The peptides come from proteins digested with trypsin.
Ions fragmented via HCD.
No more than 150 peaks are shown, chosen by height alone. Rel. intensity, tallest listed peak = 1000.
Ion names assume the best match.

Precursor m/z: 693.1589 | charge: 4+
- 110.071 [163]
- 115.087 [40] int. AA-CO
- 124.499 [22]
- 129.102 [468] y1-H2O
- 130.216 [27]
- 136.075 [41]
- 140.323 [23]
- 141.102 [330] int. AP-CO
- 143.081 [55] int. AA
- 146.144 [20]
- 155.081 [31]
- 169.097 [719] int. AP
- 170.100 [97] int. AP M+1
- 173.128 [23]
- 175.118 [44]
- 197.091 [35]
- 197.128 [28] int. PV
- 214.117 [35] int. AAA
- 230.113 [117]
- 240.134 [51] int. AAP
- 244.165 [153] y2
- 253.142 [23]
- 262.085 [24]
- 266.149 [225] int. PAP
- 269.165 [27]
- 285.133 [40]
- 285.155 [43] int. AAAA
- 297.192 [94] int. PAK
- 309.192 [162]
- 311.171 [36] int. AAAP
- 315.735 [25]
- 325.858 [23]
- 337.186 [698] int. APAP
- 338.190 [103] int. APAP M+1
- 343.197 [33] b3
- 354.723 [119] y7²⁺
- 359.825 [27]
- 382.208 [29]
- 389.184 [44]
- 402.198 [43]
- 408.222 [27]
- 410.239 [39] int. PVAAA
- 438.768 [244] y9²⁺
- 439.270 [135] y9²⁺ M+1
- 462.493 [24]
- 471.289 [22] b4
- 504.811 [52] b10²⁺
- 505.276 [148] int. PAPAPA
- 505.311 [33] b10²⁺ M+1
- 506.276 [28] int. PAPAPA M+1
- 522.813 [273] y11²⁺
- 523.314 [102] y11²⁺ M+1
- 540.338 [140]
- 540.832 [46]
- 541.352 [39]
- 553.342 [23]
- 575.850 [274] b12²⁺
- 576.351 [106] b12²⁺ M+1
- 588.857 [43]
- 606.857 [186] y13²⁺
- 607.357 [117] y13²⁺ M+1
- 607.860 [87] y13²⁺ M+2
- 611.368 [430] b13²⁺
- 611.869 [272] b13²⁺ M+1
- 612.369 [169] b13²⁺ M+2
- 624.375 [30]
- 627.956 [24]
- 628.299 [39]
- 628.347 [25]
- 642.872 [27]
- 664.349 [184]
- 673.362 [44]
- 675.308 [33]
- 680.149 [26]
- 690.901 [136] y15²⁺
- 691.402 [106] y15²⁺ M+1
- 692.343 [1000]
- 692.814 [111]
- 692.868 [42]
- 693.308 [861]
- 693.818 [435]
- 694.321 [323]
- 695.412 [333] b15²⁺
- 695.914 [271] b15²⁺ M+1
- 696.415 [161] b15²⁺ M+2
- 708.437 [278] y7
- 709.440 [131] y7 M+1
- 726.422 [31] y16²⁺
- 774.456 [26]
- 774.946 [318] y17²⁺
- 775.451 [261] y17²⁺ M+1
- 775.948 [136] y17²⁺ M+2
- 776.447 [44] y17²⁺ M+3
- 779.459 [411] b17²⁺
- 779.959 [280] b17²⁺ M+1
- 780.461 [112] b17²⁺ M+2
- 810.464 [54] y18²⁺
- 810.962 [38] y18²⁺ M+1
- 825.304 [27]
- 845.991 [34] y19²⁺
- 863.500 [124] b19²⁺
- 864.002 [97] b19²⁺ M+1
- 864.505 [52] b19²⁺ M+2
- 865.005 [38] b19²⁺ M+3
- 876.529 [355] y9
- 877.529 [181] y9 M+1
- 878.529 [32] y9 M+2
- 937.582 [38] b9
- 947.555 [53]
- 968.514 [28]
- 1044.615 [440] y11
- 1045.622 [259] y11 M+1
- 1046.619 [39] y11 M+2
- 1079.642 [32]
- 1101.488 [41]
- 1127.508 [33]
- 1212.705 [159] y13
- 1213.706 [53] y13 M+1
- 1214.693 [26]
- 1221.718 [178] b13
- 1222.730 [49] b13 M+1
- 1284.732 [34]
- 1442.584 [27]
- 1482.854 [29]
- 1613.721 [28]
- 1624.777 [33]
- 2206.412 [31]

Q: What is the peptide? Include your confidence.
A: {"KDVKKPVAAAAAAPAPAPAPAPAPAPAKPK": 0.99}

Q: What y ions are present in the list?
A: y2, y7, y9, y11, y13, y15, y16, y17, y18 and y19.